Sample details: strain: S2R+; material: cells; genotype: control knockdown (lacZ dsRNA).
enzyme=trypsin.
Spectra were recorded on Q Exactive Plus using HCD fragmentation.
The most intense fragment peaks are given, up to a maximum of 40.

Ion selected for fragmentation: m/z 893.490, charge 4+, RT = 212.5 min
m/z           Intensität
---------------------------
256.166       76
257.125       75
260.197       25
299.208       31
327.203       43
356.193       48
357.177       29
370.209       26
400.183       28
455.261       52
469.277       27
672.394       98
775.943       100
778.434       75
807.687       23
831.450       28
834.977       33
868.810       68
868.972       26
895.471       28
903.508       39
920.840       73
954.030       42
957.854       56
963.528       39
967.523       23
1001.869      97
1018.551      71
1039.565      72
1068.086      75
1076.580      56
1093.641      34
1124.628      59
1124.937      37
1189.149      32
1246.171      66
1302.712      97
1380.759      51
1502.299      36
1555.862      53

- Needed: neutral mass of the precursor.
  3569.931 Da, where the mass equals 4 times (m/z − 1.00728).

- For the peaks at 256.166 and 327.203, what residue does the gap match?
  The difference is 71.037, which corresponds to alanine (A), residue mass 71.037.

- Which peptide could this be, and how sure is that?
  VVGAQIDQGVLNELVETHLPDLHGHLEQLGVIK
Posterior probability: 99%

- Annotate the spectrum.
  256.166 is b3 | 257.125 is int. GAQ | 260.197 is y2 | 299.208 is a4 | 327.203 is b4 | 356.193 is int. VGAQ | 357.177 is int. QID | 370.209 is int. GAQI | 400.183 is int. DQGV | 455.261 is b5 | 672.394 is y12++ | 778.434 is y14++ | 834.977 is y15++ | 868.810 is y23+++ | 903.508 is y16++ | 920.840 is y25+++ | 954.030 is y17++ | 963.528 is y26+++ | 967.523 is b10 | 1001.869 is y27+++ | 1018.551 is y18++ | 1039.565 is y28+++ | 1068.086 is y19++ | 1093.641 is y10 | 1124.628 is y20++ | 1124.937 is y31+++ | 1189.149 is y21++ | 1246.171 is y22++ | 1302.712 is y23++ | 1380.759 is y25++ | 1502.299 is y27++ | 1555.862 is y14

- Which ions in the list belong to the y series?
  y2, y10, y12, y14, y15, y16, y17, y18, y19, y20, y21, y22, y23, y25, y26, y27, y28 and y31.

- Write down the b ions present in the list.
  b3, b4, b5 and b10.

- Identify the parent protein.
  GH16847p (Tbc1d8-9, Q9VP46), residues 587 to 619.